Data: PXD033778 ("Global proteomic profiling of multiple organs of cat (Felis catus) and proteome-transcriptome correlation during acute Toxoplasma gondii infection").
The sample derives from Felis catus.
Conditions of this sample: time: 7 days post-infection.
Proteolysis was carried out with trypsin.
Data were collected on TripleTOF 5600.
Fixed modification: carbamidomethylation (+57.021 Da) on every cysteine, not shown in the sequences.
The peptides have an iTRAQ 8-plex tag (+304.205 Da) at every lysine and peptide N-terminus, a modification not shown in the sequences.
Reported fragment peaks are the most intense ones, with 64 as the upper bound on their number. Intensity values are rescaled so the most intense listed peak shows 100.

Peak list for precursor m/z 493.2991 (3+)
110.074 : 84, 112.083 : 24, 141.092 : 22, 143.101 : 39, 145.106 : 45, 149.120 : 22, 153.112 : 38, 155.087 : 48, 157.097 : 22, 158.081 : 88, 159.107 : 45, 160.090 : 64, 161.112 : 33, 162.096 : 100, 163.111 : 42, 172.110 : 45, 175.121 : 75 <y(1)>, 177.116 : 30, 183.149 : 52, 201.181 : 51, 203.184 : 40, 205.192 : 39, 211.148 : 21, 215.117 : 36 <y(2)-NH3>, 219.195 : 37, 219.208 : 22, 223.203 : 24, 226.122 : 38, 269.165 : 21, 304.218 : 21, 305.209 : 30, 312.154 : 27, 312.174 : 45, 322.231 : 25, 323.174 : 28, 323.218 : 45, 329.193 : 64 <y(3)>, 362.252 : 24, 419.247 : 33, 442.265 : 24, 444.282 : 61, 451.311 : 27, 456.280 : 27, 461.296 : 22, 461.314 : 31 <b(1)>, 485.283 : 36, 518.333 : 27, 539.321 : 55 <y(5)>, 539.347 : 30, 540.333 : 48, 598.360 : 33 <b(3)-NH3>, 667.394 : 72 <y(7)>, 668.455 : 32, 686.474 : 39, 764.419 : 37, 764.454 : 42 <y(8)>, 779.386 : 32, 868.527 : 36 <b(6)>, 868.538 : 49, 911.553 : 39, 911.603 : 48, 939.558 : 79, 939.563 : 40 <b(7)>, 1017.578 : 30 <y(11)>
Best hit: RPGVPGAPLPGR
Conf.: 99%
Molecular formula: C59[13C]7H112N21[15N]O16
Precursor error: -5.2 ppm
Matched intensity: 20%
Protein: DMAP1-binding domain-containing protein (DIP2B, A0ABI8AD05)
Neutral mass: 1476.875 Da
Stretches of unproven order: P2-V4, P8-L9, P10-G11